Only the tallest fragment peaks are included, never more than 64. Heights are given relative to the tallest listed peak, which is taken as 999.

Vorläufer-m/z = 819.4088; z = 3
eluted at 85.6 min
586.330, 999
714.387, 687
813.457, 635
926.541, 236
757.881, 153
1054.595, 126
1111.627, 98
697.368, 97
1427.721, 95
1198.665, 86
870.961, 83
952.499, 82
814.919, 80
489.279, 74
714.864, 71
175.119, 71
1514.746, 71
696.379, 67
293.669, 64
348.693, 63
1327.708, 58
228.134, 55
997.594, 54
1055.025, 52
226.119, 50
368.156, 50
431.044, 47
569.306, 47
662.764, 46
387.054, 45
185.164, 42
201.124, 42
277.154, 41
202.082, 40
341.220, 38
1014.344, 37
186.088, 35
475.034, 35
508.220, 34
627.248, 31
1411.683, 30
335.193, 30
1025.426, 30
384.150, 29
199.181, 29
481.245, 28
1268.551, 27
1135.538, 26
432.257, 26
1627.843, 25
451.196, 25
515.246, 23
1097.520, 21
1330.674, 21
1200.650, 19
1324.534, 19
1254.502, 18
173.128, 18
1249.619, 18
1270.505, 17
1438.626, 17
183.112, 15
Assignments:
mz,ion
757.881,y13^2
1427.721,y12
870.961,y15^2
952.499,y16^2
1514.746,y13
335.193,y3
1627.843,y14
1330.674,y11
Peptide candidates:
1. YGQGFYLISPSEFERFSLSTK	90%
Modified residues: none | Formula: C115H166N26O34 | Mass error: -0.6 ppm | Bond coverage: 7 of 20 | Organism: Mus musculus | Residues whose order the peaks leave open: Y1-F5, S11-L18, S19-K21

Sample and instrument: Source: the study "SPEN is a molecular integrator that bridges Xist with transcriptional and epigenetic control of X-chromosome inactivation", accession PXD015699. The sample analysed here came from Mus musculus. Sample details: material: nuclear extract; extract: GFP-trap immunoprecipitate. Cleaved with trypsin. Acquisition: HCD on Q Exactive HF-X.